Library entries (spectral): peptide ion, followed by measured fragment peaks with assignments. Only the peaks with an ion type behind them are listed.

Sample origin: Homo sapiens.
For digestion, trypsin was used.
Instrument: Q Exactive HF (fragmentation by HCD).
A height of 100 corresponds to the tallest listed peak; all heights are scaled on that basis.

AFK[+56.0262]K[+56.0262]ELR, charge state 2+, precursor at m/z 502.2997
84.045  6 = imm. E-H2O, 86.097  51 = imm. L/I, 102.055  6 = imm. E, 120.081  74 = imm. F
175.119  39 = y1, 191.118  74 = a2, 219.113  15 = b2, 288.203  28 = y2
314.171  5 = int(K[+56.0262]E), 332.198  7 = int(FK[+56.0262]), 369.250  6 = int(K[+56.0262]K[+56.0262]), 393.247  35 = y5++
399.237  5 = y3-H2O, 403.235  16 = b3, 417.245  29 = y3, 466.782  23 = y6++
498.293  4 = int(K[+56.0262]K[+56.0262]E), 601.367  98 = y4, 785.489  100 = y5
Est. probability: 90%

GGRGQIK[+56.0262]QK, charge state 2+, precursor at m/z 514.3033
84.045  18 = imm. Q-NH3, 84.082  97 = imm. K-NH3, 86.097  17 = imm. L/I, 101.071  27 = imm. Q
112.088  10 = imm. R-NH3, 129.103  98 = y1-H2O, 130.087  35 = y1-NH3, 147.113  60 = y1
257.161  30 = y2-H2O, 258.145  50 = y2-NH3, 271.152  10 = b3, 275.171  32 = y2
368.710  12 = b7-NH3++, 377.224  18 = b7++, 456.234  19 = b5, 459.294  29 = y3
505.301  16 = parent-H2O++, 505.794  64 = parent-NH3++, 541.321  44 = a6, 569.315  55 = b6
725.443  26 = a7, 753.438  100 = b7, 757.464  16 = y6, 853.507  25 = a8
881.496  42 = b8
Est. probability: 90%